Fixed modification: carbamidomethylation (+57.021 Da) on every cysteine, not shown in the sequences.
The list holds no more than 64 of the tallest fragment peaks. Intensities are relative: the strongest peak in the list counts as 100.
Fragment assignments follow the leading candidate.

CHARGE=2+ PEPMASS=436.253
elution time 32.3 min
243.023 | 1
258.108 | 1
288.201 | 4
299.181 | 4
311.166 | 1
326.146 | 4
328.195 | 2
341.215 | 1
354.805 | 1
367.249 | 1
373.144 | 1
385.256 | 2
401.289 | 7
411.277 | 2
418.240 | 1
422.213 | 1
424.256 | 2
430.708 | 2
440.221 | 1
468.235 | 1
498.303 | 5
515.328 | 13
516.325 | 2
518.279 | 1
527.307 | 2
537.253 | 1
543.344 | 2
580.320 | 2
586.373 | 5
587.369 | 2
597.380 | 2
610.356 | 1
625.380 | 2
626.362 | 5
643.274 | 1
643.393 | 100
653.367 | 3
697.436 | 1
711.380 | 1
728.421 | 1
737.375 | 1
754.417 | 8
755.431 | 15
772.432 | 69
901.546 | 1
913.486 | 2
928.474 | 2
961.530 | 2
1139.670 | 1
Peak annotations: 288.201 is y2, 401.289 is y3, 515.328 is y4, 586.373 is y5, 643.393 is y6, 772.432 is y7, 498.303 is y4-17, 626.362 is y6-17, 754.417 is y7-18, 258.108 is internal-EGA
Peptide: VEGANLIR, probability 0.99
Modified residues: none; Chemical formula: C37H66N12O12; Monoisotopic mass: 870.4923 Da; Cleavages seen: 6 of 7; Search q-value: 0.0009; Neutral mass: 870.491 Da; Cleavage: one end was not made by the enzyme

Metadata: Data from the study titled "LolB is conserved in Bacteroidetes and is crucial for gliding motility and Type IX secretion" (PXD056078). The sample under study is from Flavobacterium johnsoniae. enzyme=trypsin. MS instrument: timsTOF Pro.